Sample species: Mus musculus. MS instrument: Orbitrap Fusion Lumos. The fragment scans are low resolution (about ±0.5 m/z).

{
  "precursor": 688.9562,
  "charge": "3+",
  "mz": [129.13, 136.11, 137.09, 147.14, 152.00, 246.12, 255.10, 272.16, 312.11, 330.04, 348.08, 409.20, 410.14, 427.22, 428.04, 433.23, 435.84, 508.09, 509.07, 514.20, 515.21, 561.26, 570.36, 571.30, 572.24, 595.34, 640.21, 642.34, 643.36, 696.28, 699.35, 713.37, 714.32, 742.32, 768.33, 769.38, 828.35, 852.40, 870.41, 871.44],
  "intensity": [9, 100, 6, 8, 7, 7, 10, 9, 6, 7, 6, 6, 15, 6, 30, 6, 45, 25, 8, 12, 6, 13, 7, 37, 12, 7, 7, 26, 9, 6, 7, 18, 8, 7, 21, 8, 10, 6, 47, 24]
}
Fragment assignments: no ion series assigned
Possible peptides: no reliable match